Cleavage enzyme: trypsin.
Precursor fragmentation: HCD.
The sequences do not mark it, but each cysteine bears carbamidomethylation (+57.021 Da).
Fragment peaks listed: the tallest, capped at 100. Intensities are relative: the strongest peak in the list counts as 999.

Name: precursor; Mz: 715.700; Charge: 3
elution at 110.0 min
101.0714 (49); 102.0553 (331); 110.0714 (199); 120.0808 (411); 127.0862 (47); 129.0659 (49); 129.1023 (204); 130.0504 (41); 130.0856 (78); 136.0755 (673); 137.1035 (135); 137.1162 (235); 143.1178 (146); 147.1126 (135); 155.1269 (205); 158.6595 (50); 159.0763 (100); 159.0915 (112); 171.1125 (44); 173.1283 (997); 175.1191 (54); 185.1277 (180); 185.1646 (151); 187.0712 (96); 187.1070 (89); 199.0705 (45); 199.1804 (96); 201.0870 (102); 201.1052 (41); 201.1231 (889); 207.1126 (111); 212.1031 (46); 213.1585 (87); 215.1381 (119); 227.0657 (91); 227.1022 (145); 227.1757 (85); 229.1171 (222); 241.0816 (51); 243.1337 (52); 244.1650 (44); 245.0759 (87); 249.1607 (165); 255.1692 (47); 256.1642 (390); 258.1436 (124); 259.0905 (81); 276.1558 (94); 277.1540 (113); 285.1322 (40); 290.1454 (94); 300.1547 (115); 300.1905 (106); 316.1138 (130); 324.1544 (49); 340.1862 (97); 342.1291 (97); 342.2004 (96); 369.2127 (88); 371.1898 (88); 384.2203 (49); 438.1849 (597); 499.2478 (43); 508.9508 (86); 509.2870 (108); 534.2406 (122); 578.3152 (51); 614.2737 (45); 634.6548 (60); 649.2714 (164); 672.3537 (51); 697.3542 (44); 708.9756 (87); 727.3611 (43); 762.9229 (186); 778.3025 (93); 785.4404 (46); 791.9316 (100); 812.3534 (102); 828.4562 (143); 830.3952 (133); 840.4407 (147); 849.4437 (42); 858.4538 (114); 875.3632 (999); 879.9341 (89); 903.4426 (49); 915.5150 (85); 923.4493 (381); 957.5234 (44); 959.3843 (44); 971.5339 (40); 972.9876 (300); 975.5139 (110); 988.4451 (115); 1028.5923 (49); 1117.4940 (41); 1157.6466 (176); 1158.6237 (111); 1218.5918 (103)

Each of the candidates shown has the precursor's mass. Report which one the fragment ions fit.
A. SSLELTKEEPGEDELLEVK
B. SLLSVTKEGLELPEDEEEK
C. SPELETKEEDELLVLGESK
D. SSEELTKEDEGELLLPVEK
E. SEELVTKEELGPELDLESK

Option B.

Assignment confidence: very high
Annotation:
y7	875.3632
a2	173.1283
b2	201.1231
y7^2+	438.1849
immonium E	102.0553
y17^2+	972.9876
y1-18	129.1023
b11	1157.6466
y5	649.2714
y1	147.1126
y2-18	258.1436
y4	534.2406
int(EGL)	300.1547
y8	988.4451
int(LSV)	300.1905
int(ELP)	340.1862
int(PED)	342.1291
y2	276.1558
y6	778.3025
b9	915.5150
y1-17	130.0856
b10	1028.5923
y9	1117.4940